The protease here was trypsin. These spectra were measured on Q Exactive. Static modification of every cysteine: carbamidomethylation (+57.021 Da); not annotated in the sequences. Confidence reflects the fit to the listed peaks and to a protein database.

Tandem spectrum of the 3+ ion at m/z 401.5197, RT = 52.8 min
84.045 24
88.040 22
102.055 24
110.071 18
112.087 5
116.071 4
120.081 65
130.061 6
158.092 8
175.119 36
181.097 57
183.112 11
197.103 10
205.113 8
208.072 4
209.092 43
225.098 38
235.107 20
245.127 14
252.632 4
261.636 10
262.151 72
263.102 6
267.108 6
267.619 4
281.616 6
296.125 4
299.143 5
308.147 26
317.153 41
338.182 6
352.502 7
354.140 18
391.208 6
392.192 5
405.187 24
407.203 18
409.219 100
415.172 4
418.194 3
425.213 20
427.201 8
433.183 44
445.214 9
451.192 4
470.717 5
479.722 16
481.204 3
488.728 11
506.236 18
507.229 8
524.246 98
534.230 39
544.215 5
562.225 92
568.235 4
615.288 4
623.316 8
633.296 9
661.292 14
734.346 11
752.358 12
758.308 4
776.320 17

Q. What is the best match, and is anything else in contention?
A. EPSHEVDFSR
Estimated confidence: 99%

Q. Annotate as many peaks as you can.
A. {"175.12": "y1+", "262.15": "y2+", "409.22": "y3+", "205.11": "y3++", "524.25": "y4+", "623.32": "y5+", "752.36": "y6+", "445.21": "y7++", "488.73": "y8++", "451.19": "b4+", "158.09": "y1-NH3+", "245.13": "y2-NH3+", "391.21": "y3-H2O+", "392.19": "y3-NH3+", "506.24": "y4-H2O+", "734.35": "y6-H2O+", "479.72": "y8-H2O++", "209.09": "b2-H2O+", "296.13": "b3-H2O+", "433.18": "b4-H2O+", "562.23": "b5-H2O+", "281.62": "b5-H2O++", "661.29": "b6-H2O+", "776.32": "b7-H2O+", "102.06": "a1+", "197.10": "int SH-CO", "225.10": "int SH", "235.11": "int FS", "263.10": "int DF", "267.11": "int HE", "354.14": "int SHE", "481.20": "int HEVD", "84.05": "E-H2O immonium", "88.04": "D immonium", "110.07": "H immonium", "112.09": "R-NH3 immonium", "120.08": "F immonium"}